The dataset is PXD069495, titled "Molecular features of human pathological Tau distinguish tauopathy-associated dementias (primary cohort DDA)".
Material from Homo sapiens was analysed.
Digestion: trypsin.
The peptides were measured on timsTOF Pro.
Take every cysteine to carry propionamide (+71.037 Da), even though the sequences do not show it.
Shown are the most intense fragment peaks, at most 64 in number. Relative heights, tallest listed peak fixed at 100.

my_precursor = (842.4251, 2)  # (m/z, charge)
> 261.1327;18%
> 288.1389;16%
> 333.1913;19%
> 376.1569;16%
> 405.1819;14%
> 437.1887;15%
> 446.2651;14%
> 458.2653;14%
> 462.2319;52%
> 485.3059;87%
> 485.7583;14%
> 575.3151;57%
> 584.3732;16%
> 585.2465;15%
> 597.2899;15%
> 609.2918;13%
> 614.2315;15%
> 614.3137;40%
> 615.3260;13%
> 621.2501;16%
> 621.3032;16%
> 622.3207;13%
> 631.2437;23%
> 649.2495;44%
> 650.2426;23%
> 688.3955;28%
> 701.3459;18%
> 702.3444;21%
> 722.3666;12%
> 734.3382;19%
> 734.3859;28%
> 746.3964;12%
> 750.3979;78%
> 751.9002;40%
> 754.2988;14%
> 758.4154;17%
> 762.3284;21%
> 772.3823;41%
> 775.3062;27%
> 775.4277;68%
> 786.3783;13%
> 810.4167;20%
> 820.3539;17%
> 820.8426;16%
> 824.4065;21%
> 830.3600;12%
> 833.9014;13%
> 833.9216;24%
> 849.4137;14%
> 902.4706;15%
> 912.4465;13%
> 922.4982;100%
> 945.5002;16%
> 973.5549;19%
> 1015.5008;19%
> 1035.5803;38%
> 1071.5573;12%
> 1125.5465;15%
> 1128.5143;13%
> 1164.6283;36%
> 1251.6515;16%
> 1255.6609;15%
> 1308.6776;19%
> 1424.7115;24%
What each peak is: {"333.19": "y3", "462.23": "y4", "575.32": "y5", "688.40": "y6", "775.43": "y7", "922.50": "y8", "1035.58": "y9", "1164.63": "y10", "1251.65": "y11", "1308.68": "y12", "376.16": "b3", "649.25": "b6", "762.33": "b7", "758.42": "y7-NH3", "585.25": "b6-CH4SO", "631.24": "b6-H2O", "621.25": "a6", "734.34": "a7", "810.42": "prec-CH4SO 2+", "833.90": "prec-NH3 2+"}
Ranked matches:
- LM[Oxidation]DGSEIFSLLESAR (prob. 99%)
Calculated monoisotopic mass: 1682.8185 Da
Precursor error: +10.2 ppm
Matched intensity: 41%
Source protein: Band 4.1-like protein 3 (EPB41L3, Q9Y2J2)
Position in protein: 792-806
Species: Homo sapiens
Neutral mass: 1682.836 Da
Order not fixed by the main ion series: L1-D3, S13-R15
Likely interfering peptide: ALPFWNEEIVPQIK (2+, m/z 842.46): y4 485.31, y5 584.37, b5 615.33, y10 1255.66, b12 1424.71